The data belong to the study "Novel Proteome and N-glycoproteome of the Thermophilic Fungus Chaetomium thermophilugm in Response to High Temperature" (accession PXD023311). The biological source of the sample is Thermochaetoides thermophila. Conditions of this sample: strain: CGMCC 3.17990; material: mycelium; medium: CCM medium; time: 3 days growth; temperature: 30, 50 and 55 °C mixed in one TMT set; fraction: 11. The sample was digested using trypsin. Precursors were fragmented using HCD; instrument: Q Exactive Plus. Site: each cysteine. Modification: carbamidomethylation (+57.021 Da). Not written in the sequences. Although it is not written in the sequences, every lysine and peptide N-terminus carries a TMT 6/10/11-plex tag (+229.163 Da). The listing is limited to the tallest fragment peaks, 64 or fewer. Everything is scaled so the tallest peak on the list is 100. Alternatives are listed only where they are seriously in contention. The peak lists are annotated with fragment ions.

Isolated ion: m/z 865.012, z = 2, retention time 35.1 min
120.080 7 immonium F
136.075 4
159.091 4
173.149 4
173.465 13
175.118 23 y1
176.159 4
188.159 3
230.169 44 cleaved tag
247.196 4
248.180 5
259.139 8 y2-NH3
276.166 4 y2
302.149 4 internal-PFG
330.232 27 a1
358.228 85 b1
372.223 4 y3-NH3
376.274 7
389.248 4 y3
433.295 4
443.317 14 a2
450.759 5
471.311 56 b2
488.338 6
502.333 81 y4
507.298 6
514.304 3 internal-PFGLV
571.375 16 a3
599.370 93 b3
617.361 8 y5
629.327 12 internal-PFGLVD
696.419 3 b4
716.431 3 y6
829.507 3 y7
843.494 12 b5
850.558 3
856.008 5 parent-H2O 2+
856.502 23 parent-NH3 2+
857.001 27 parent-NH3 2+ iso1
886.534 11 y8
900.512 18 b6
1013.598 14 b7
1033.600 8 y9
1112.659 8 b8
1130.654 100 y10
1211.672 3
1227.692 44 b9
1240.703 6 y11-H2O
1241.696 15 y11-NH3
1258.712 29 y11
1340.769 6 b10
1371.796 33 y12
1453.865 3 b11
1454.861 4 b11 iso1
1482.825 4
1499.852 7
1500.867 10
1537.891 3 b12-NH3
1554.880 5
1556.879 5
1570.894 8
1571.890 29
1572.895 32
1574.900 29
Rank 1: QIQPFGLVDLLTR
Conf.: secure
Theoretical neutral mass: 1728.0137 Da
Matched intensity: 81%
Cleavages seen: 12 of 12
Species: Chaetomium thermophilum
Neutral mass: 1728.009 Da